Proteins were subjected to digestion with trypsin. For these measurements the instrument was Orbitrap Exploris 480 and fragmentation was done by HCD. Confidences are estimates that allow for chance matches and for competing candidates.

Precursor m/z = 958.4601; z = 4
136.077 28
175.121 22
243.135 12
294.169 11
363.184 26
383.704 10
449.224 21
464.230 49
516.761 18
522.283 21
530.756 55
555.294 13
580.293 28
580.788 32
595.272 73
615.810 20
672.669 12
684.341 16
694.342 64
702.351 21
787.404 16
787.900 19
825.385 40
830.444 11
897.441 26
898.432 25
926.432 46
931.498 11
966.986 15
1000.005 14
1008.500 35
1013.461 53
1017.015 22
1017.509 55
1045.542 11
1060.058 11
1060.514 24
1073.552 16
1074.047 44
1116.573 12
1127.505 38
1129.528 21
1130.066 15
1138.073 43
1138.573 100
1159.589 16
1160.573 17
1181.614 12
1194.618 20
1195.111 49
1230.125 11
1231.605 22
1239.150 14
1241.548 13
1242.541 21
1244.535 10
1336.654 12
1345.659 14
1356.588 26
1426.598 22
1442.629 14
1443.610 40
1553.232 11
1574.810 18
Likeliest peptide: HRLNSTGMYVANTKPGGFTIEISNN[+0.9840]NSTMVMTGMR
ID confidence: 40%
Competing matches: HRLNSTGMYVANTKPGGFTIEISN[+0.9840]NNSTMVMTGMR (35%); HRLNSTGMYVAN[+0.9840]TKPGGFTIEISNNNSTMVMTGMR (15%)
Measured neutral mass: 3829.811 Da
Assigned peaks for the leading candidate:
136.077 28 Y immonium
175.121 22 y1
243.135 12 internal IE
294.169 11 b2
363.184 26 y3
383.704 10 b7++
449.224 21 b8++
464.230 49 y4
516.761 18 n/a
522.283 21 n/a
530.756 55 b9++
555.294 13 n/a
580.293 28 b10++
580.788 32 n/a
595.272 73 y5
615.810 20 b11++
672.669 12 n/a
684.341 16 n/a
694.342 64 y6
702.351 21 n/a
787.404 16 b14++
787.900 19 b14++ isotope
825.385 40 y7
830.444 11 n/a
897.441 26 b8
898.432 25 n/a
926.432 46 y8
931.498 11 n/a
966.986 15 n/a
1000.005 14 n/a
1008.500 35 b19-NH3++
1013.461 53 y9
1017.015 22 b19++
1017.509 55 n/a
1045.542 11 n/a
1060.058 11 n/a
1060.514 24 b9
1073.552 16 b20++
1074.047 44 n/a
1116.573 12 n/a
1127.505 38 y10
1129.528 21 y21++
1130.066 15 n/a
1138.073 43 b21++
1138.573 100 b21++ isotope
1159.589 16 b10
1160.573 17 n/a
1181.614 12 n/a
1194.618 20 b22++
1195.111 49 b22++ isotope
1230.125 11 n/a
1231.605 22 n/a
1239.150 14 n/a
1241.548 13 n/a
1242.541 21 y11
1244.535 10 n/a
1336.654 12 y25++
1345.659 14 n/a
1356.588 26 y12
1426.598 22 y13-NH3
1442.629 14 n/a
1443.610 40 y13
1553.232 11 y29-NH3++
1574.810 18 n/a